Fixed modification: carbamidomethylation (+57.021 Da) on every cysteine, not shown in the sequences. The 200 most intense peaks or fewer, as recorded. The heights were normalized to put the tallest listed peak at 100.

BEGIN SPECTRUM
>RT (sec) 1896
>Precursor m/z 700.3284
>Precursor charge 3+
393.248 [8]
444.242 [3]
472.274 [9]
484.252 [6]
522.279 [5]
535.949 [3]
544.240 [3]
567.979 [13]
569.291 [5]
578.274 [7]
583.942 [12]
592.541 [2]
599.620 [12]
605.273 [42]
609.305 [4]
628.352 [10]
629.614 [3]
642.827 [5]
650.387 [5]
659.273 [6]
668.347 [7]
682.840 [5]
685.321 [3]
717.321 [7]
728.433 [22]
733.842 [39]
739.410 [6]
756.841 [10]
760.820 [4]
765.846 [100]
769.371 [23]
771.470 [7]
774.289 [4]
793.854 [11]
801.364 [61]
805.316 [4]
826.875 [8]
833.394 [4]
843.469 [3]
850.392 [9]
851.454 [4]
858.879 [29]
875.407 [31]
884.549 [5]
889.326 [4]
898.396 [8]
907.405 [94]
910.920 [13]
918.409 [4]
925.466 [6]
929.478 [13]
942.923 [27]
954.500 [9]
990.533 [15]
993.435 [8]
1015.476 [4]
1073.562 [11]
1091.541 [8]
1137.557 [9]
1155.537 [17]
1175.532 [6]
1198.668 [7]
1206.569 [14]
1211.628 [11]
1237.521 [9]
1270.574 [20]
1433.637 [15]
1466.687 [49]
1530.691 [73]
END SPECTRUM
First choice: ITAPDAPYDDDQM(ox)KEVFK, probability 0.99
Mods: oxidation on M13 | Elemental formula: C92H139N21O33S | Calculated mass: 2097.9565 Da | Precursor error: +3.3 ppm | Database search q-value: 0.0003 | Observed mass: 2097.963 Da
Peak labels:
mz,ion
393.248,y3
544.240,internal-PDAPY
569.291,b6
578.274,y9 2+
605.273,y15 3+
650.387,y5
659.273,internal-PDAPYD
685.321,y11-CH4SO 2+
717.321,y11 2+
733.842,y12-CH4SO 2+
756.841,y12-H2O 2+
765.846,y12 2+
801.364,y13 2+
826.875,y14-CH4SO 2+
858.879,y14 2+
875.407,y15-CH4SO 2+
898.396,y15-H2O 2+
907.405,y15 2+
910.920,y16-CH4SO 2+
925.466,y7
942.923,y16 2+
993.435,y17 2+
1091.541,y9-CH4SO
1155.537,y9
1206.569,y10-CH4SO
1270.574,y10
1433.637,y11
1466.687,y12-CH4SO
1530.691,y12

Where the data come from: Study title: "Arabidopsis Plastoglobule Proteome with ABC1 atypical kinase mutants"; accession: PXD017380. Taxon: Arabidopsis thaliana. Digestion of the proteins employed trypsin. The measurements were made on Q Exactive.